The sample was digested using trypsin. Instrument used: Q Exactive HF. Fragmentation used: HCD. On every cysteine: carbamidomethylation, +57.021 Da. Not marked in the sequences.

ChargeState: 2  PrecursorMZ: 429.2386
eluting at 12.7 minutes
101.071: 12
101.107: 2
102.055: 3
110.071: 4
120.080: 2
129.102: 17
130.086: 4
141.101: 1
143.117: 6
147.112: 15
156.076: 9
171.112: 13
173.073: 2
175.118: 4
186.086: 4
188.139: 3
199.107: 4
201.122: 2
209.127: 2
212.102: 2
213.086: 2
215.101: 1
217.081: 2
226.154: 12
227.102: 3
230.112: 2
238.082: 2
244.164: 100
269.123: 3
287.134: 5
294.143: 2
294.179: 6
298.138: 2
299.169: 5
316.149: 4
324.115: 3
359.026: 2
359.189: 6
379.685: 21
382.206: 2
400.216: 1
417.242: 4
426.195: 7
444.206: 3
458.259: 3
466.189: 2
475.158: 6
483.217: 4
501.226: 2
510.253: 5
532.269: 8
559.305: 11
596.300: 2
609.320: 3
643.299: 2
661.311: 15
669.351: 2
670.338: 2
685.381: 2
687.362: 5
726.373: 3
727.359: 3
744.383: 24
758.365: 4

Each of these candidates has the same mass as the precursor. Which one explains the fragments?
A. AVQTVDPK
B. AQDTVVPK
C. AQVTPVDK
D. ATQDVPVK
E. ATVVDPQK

Best fit: A

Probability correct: 0.99
What each peak is:
* 244.16 = y2
* 129.10 = y1-H2O
* 147.11 = y1
* 171.11 = b2
* 101.07 = immonium Q
* 226.15 = y2-H2O
* 559.31 = y5
* 143.12 = a2
* 359.19 = y3
* 299.17 = b3
* 687.36 = y6
* 316.15 = internal TVD
* 130.09 = y1-NH3
* 458.26 = y4
* 444.21 = internal QTVD
* 101.11 = immonium K
* 670.34 = y6-NH3
* 213.09 = internal DP
* 596.30 = b6-H2O
* 298.14 = internal TVD-H2O
* 212.10 = internal QT-H2O
* 201.12 = internal TV
* 382.21 = b4-H2O
* 669.35 = y6-H2O
* 230.11 = internal QT
* 215.10 = internal VD
* 400.22 = b4